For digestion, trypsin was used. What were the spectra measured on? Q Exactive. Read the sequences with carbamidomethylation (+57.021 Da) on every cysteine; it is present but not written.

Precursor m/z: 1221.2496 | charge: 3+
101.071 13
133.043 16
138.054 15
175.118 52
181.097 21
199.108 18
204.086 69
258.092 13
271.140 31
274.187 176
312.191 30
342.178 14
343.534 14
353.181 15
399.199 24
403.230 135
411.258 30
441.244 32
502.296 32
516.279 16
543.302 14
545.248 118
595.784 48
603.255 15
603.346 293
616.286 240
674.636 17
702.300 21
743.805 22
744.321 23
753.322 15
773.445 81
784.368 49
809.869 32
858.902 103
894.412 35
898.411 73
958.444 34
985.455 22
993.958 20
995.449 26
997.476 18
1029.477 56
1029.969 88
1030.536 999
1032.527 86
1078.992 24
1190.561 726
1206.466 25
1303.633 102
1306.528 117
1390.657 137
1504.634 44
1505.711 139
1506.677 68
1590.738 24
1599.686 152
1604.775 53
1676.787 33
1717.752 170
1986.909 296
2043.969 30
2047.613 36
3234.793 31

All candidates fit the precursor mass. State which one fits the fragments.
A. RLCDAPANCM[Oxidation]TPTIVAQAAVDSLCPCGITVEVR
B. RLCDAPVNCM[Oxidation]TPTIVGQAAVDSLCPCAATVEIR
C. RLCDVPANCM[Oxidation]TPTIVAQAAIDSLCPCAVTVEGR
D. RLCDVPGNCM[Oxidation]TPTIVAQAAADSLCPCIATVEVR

Chosen: A (RLCDAPANCM[Oxidation]TPTIVAQAAVDSLCPCGITVEVR). Number of matched b and y ions: 27 for A, 4 for B, 3 for C and 7 for D.

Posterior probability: 99%
Annotated peaks:
- 101.071: immonium Q
- 133.043: immonium C(cam)
- 175.118: y1
- 181.097: internal TP-H2O
- 199.108: internal TP
- 258.092: internal CP
- 271.140: internal AQA
- 274.187: y2
- 312.191: internal PTI
- 342.178: internal AQAA
- 403.230: y3
- 411.258: internal PTIV
- 502.296: y4
- 545.248: b4
- 595.784: y10++
- 603.255: b10++
- 603.346: y5
- 616.286: b5
- 702.300: b12++
- 743.805: b13-H2O++
- 773.445: y7
- 784.368: b7
- 858.902: b15++
- 894.412: b16++
- 898.411: b8
- 958.444: b17++
- 985.455: b18-NH3++
- 993.958: b18++
- 1029.477: b19++
- 1030.536: y9
- 1190.561: y10
- 1303.633: y11
- 1306.528: b11
- 1390.657: y12
- 1504.634: b13
- 1505.711: y13
- 1599.686: b14-H2O
- 1604.775: y14
- 1986.909: b18